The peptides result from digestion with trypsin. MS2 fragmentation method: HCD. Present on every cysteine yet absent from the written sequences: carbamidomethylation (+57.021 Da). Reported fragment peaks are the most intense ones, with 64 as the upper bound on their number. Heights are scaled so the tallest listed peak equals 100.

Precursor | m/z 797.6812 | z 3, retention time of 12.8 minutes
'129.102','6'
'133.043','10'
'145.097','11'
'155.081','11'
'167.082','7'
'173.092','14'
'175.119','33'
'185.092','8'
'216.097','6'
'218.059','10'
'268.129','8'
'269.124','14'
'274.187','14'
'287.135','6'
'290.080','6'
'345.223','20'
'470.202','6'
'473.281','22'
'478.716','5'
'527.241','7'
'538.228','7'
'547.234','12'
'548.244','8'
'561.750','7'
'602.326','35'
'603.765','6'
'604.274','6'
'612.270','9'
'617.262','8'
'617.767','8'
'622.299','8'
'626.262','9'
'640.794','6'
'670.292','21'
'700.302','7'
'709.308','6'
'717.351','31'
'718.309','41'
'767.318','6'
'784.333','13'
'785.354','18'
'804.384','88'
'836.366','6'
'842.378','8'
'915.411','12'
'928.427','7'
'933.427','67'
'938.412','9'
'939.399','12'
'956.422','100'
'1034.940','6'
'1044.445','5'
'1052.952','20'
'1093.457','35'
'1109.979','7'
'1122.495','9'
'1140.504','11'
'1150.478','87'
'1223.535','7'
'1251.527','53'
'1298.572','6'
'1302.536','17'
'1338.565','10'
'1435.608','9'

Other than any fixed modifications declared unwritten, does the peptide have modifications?
No, nothing to report.

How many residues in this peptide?
It contains 22 residues.

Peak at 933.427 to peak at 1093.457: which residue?
A difference of 160.030 is observed; it matches cysteine (C) with carbamidomethylation, residue mass 160.031.

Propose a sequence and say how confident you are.
ATNPTHYGNPSTGCESDEQAVR (confidence 99%)

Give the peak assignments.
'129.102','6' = unassigned
'133.043','10' = C(cam) immonium
'145.097','11' = a2
'155.081','11' = b2-H2O
'167.082','7' = int. PS-H2O
'173.092','14' = b2
'175.119','33' = y1
'185.092','8' = int. PS
'216.097','6' = int. TN
'218.059','10' = int. GC
'268.129','8' = unassigned
'269.124','14' = b3-H2O
'274.187','14' = y2
'287.135','6' = b3
'290.080','6' = int. CE
'345.223','20' = y3
'470.202','6' = b9-NH3(2+)
'473.281','22' = y4
'478.716','5' = b9(2+)
'527.241','7' = b10(2+)
'538.228','7' = y9-H2O(2+)
'547.234','12' = y9(2+)
'548.244','8' = unassigned
'561.750','7' = b11-H2O(2+)
'602.326','35' = y5
'603.765','6' = unassigned
'604.274','6' = unassigned
'612.270','9' = b12-H2O(2+)
'617.262','8' = y11-H2O(2+)
'617.767','8' = y11-H2O(2+) iso1
'622.299','8' = b6
'626.262','9' = y11(2+)
'640.794','6' = unassigned
'670.292','21' = int. PTHYGN
'700.302','7' = unassigned
'709.308','6' = y13-H2O(2+)
'717.351','31' = y6
'718.309','41' = y13(2+)
'767.318','6' = unassigned
'784.333','13' = unassigned
'785.354','18' = b7
'804.384','88' = y7
'836.366','6' = unassigned
'842.378','8' = b8
'915.411','12' = y8-H2O
'928.427','7' = a9
'933.427','67' = y8
'938.412','9' = b9-H2O
'939.399','12' = b9-NH3
'956.422','100' = b9
'1034.940','6' = unassigned
'1044.445','5' = y19-NH3(2+)
'1052.952','20' = y19(2+)
'1093.457','35' = y9
'1109.979','7' = y20(2+)
'1122.495','9' = b11-H2O
'1140.504','11' = b11
'1150.478','87' = y10
'1223.535','7' = b12-H2O
'1251.527','53' = y11
'1298.572','6' = b13
'1302.536','17' = unassigned
'1338.565','10' = y12
'1435.608','9' = y13

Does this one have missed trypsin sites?
No missed cleavages.